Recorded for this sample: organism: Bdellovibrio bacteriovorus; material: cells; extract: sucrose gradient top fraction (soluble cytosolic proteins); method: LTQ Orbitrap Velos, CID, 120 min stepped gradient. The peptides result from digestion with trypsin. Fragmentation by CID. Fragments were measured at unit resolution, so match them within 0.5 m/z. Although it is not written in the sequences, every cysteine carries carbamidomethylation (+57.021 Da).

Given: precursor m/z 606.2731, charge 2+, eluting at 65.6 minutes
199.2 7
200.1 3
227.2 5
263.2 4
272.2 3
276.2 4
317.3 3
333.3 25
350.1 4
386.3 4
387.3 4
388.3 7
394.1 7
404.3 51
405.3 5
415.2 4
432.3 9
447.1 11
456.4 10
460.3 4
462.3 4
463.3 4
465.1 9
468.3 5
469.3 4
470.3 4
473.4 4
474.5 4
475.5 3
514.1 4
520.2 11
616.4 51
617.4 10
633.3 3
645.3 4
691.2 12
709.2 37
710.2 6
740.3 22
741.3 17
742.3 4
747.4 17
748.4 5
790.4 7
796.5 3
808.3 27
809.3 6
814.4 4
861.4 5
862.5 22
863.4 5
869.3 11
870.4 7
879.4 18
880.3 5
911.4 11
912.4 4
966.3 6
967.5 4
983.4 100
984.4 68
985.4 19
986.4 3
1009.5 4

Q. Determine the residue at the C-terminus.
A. Arginine, symbol R.

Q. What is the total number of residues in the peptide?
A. The peptide has 11 residues.

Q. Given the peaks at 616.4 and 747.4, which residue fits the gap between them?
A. gap=131.0; residue=methionine (M); residue mass=131.0

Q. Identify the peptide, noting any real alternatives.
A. SDM(ox)DMIVAGTR 0.99

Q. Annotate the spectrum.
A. 404.3 y4, 616.4 y6, 709.2 b6, 808.3 b7, 333.3 y3, 862.5 y8, 879.4 b8, 747.4 y7, 691.2 b6-H2O, 447.1 b4-H2O, 617.4 y6 M+1, 465.1 b4, 790.4 b7-H2O, 710.2 b6 M+1, 809.3 b7 M+1, 748.4 y7 M+1, 405.3 y4 M+1, 880.3 b8 M+1, 861.4 b8-H2O, 863.4 y8 M+1, 350.1 b3, 276.2 y2, 386.3 y4-H2O, 1009.5 y9

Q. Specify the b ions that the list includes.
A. b3, b4, b6, b7 and b8.

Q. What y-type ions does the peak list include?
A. y2, y3, y4, y6, y7, y8 and y9.

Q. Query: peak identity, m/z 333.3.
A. That peak, m/z 333.3, is y3: the last 3 residues (GTR), charge 1+.

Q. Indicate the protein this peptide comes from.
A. Polyribonucleotide nucleotidyltransferase (pnp, Q6MMS2, Bdellovibrio bacteriovorus), residues 170 to 180.